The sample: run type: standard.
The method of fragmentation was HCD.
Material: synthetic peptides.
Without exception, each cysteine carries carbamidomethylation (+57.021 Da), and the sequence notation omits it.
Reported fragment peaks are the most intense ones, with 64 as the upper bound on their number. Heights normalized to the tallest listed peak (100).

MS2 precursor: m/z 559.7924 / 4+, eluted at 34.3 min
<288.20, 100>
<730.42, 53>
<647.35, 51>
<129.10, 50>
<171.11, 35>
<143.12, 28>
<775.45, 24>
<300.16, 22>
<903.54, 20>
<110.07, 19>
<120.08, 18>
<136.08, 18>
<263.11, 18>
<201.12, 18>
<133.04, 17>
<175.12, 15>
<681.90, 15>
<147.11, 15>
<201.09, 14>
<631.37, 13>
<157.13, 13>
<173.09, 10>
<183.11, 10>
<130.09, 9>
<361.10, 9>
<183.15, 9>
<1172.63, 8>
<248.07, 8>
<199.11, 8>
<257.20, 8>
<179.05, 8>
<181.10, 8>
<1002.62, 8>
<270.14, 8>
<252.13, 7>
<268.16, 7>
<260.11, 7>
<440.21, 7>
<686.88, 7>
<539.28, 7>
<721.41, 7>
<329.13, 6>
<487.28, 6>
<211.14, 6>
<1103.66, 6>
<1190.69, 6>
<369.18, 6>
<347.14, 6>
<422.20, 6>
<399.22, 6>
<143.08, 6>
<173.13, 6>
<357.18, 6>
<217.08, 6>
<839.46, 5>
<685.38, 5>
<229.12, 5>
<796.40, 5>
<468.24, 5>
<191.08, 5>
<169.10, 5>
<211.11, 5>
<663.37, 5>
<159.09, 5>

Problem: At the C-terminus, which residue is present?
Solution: Arginine (R).

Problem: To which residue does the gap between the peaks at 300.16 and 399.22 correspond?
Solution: That is a gap of 99.06, so it matches valine (V) (residue mass 99.07).

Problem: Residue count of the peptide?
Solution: Length: 20 residues.

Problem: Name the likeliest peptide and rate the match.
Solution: {"VAEVCSMPTASTVKKPFDLR": 0.99}

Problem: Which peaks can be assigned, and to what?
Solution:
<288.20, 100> y2
<730.42, 53> y13++
<647.35, 51> y5
<129.10, 50> unknown
<171.11, 35> b2
<143.12, 28> a2
<775.45, 24> y6
<300.16, 22> b3
<903.54, 20> y7
<110.07, 19> unknown
<120.08, 18> imm. F
<136.08, 18> unknown
<263.11, 18> unknown
<201.12, 18> TV internal
<133.04, 17> imm. C(cam)
<175.12, 15> y1
<681.90, 15> y12++
<147.11, 15> unknown
<201.09, 14> AE internal
<631.37, 13> y11++
<157.13, 13> unknown
<173.09, 10> TA internal
<183.11, 10> TV-H2O internal
<130.09, 9> unknown
<361.10, 9> unknown
<183.15, 9> unknown
<1172.63, 8> unknown
<248.07, 8> CS internal
<199.11, 8> PT internal
<257.20, 8> KK internal
<179.05, 8> unknown
<181.10, 8> PT-H2O internal
<1002.62, 8> y8
<270.14, 8> PTA internal
<252.13, 7> PTA-H2O internal
<268.16, 7> unknown
<260.11, 7> VC internal
<440.21, 7> unknown
<686.88, 7> unknown
<539.28, 7> unknown
<721.41, 7> y13-H2O++
<329.13, 6> VCS-H2O internal
<487.28, 6> y13+++
<211.14, 6> unknown
<1103.66, 6> y9
<1190.69, 6> y10
<369.18, 6> unknown
<347.14, 6> VCS internal
<422.20, 6> unknown
<399.22, 6> b4
<143.08, 6> unknown
<173.13, 6> TV-CO internal
<357.18, 6> PTAS internal
<217.08, 6> unknown
<839.46, 5> y15++
<685.38, 5> unknown
<229.12, 5> EV internal
<796.40, 5> unknown
<468.24, 5> unknown
<191.08, 5> unknown
<169.10, 5> unknown
<211.11, 5> EV-H2O internal
<663.37, 5> unknown
<159.09, 5> unknown

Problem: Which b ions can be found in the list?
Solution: b2, b3 and b4.

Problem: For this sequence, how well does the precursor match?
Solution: Using the theoretical m/z of 559.7921, one obtains an error of +0.6 ppm.